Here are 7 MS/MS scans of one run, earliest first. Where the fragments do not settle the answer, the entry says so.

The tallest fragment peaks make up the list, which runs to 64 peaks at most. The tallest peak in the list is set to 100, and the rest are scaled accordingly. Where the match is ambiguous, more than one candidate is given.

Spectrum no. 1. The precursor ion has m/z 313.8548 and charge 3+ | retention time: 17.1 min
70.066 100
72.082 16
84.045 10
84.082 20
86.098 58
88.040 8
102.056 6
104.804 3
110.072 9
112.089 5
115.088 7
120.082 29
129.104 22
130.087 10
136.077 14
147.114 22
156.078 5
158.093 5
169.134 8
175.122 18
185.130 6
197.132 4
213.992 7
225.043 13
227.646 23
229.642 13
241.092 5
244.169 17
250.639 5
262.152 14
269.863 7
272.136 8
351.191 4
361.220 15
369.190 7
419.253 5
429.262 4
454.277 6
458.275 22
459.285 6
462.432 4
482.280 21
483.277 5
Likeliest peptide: DRPLPVSR
Chance of being right: 0.99
Modified residues: none
Molecular formula: C40H70N14O12
Theoretical neutral mass: 938.5298 Da
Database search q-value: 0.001
Organism: Homo sapiens
Cleavage: one end was not made by the enzyme
Annotation: 70.066 [immonium P], 72.082 [immonium V], 86.098 [immonium L/I], 88.040 [a1], 112.089 [immonium R-17], 158.093 [y1-17], 175.122 [y1], 229.642 [y4^2], 262.152 [y2], 272.136 [b2], 361.220 [y3], 369.190 [b3], 454.277 [a4], 458.275 [y4], 482.280 [b4]

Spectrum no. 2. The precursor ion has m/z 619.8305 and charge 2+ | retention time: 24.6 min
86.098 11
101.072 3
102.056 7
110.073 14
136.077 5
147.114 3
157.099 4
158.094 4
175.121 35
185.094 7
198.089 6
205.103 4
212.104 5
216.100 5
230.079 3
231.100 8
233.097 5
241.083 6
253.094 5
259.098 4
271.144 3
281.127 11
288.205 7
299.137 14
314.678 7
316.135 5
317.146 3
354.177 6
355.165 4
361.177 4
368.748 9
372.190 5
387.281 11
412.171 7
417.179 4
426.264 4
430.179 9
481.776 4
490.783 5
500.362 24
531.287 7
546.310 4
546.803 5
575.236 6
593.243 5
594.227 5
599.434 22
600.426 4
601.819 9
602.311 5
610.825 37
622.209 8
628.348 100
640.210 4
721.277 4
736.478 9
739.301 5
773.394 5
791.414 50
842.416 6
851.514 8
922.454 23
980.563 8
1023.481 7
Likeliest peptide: EEEDHVLVLR
Chance of being right: 0.99
Modified residues: none
Molecular formula: C53H87N15O19
Theoretical neutral mass: 1237.6303 Da
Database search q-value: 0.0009
Organism: Homo sapiens
Cleavage: one end was not made by the enzyme
Annotation: 86.098 [immonium L/I], 102.056 [a1], 110.073 [immonium H], 158.094 [y1-17], 175.121 [y1], 231.100 [a2], 241.083 [b2-18], 259.098 [b2], 288.205 [y2], 368.748 [y6^2], 387.281 [y3], 426.264 [y7^2], 481.776 [y8-18^2], 490.783 [y8^2], 500.362 [y4], 546.310 [y9-18^2], 546.803 [y9-17^2], 599.434 [y5], 610.825 [precursor-18^2], 622.209 [b5-18], 721.277 [b6-18], 736.478 [y6], 739.301 [b6], 851.514 [y7], 980.563 [y8]

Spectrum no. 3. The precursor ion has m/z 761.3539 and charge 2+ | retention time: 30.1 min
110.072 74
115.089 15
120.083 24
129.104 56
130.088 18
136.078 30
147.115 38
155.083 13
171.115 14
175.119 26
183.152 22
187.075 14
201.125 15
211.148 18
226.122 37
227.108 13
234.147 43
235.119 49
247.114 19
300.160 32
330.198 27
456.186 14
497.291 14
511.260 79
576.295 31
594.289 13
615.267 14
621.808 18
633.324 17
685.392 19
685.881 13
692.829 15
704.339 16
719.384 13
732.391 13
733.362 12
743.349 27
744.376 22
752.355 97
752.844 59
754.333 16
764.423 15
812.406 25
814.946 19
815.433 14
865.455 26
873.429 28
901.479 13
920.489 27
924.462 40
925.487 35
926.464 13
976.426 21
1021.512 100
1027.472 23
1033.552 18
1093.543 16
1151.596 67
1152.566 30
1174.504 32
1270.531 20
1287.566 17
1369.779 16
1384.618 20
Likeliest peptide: HPIFSWC(cam)GSTDSK
Chance of being right: 0.80
Annotation: 110.072 [immonium H], 120.083 [immonium F], 129.104 [y1-18], 130.088 [y1-17], 147.115 [y1], 234.147 [y2], 235.119 [b2], 330.198 [b3-18], 692.829 [y12^2], 752.355 [precursor-18^2], 752.844 [precursor-17^2], 1174.504 [y10], 1270.531 [b11-18], 1287.566 [y11], 1384.618 [y12]

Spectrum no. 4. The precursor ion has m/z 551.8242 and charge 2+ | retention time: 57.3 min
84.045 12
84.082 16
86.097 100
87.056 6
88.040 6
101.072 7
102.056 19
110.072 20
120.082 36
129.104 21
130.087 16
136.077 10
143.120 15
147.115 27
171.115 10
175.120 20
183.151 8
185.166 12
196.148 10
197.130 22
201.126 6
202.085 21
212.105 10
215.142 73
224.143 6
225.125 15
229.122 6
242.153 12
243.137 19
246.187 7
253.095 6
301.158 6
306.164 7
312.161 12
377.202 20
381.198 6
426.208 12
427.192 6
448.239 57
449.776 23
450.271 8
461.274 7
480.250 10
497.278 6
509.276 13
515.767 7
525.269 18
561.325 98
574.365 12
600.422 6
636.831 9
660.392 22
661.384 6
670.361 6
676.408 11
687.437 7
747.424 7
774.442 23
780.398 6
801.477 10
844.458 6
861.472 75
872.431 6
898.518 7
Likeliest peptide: FGPNLLNTVK
Chance of being right: 0.90
Modified residues: none
Molecular formula: C51H83N13O14
Theoretical neutral mass: 1101.6182 Da
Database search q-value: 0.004
Organism: Homo sapiens
Cleavage: one end was not made by the enzyme
Annotation: 84.082 [immonium K-17], 86.097 [immonium L/I], 87.056 [immonium N], 120.082 [immonium F], 129.104 [y1-18], 130.087 [y1-17], 147.115 [y1], 449.776 [y8^2], 461.274 [y4], 574.365 [y5], 687.437 [y6], 801.477 [y7], 898.518 [y8]

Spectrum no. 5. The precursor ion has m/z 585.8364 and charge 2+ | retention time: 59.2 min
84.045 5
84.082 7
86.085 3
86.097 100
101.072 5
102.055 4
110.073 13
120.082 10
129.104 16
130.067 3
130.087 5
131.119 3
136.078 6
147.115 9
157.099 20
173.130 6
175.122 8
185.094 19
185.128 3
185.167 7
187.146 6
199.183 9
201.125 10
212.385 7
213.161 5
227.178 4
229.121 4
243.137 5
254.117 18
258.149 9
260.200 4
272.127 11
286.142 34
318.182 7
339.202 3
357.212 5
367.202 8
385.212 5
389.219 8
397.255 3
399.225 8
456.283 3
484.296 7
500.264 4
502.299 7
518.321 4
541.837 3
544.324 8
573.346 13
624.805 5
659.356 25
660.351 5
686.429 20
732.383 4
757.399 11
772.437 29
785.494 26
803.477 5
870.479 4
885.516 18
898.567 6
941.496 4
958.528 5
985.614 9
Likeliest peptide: DGLLIDQIQR
Chance of being right: 0.99
Modified residues: none
Molecular formula: C50H87N15O17
Theoretical neutral mass: 1169.6404 Da
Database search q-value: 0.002
Organism: Homo sapiens
Cleavage: one end was not made by the enzyme
Annotation: 84.045 [immonium Q-17], 86.097 [immonium L/I], 101.072 [immonium Q], 175.122 [y1], 258.149 [a3], 286.142 [b3], 399.225 [b4], 544.324 [y4], 659.356 [y5], 772.437 [y6], 885.516 [y7]

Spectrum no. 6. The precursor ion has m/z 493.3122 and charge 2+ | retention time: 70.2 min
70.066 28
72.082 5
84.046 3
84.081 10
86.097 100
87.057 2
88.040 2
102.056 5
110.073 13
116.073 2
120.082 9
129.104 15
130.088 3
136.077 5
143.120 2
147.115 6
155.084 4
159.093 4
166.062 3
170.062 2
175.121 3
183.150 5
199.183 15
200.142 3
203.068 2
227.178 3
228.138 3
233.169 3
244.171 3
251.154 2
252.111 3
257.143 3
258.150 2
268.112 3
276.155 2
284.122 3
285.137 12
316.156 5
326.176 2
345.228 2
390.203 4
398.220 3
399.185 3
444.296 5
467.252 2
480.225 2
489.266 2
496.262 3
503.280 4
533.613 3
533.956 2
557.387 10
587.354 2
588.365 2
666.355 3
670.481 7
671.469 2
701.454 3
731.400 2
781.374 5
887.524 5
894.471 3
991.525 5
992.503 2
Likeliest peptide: SDIILVGLR
Chance of being right: 0.80
Annotation: 72.082 [immonium V], 86.097 [immonium L/I], 88.040 [immonium D], 175.121 [y1], 203.068 [b2], 316.156 [b3], 345.228 [y3], 444.296 [y4], 557.387 [y5], 670.481 [y6]

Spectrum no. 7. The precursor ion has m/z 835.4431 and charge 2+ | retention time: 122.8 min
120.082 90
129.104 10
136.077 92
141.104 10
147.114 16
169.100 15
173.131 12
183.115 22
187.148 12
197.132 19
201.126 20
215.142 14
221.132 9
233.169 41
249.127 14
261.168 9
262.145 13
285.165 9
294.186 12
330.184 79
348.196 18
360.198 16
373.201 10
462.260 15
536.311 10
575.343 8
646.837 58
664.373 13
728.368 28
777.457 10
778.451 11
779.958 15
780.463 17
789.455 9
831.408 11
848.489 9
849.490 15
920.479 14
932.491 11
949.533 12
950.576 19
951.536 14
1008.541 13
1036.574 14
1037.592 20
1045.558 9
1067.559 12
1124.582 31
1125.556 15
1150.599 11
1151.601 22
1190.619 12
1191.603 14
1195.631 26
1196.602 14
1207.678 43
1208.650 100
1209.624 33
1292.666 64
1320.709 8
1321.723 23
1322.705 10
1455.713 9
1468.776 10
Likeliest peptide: ITYPAGFMDVISIDK
Chance of being right: 0.99
Modified residues: none
Molecular formula: C77H120N16O23S
Theoretical neutral mass: 1668.8433 Da
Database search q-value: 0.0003
Organism: Homo sapiens
Cleavage: one end was not made by the enzyme
Annotation: 120.082 [immonium F], 129.104 [y1-18], 136.077 [immonium Y], 147.114 [y1], 187.148 [a2], 197.132 [b2-18], 215.142 [b2], 262.145 [y2], 360.198 [b3-18], 462.260 [y4], 575.343 [y5], 646.837 [y12^2], 728.368 [y13^2], 789.455 [y7], 920.479 [y8], 1067.559 [y9], 1124.582 [y10], 1190.619 [b11-18], 1195.631 [y11], 1292.666 [y12], 1455.713 [y13]

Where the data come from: The sample material stems from Homo sapiens. Sample conditions: strain: HK-2; material: cells. Enzymatic digestion was performed using trypsin. Instrument: Q Exactive; fragmentation: HCD.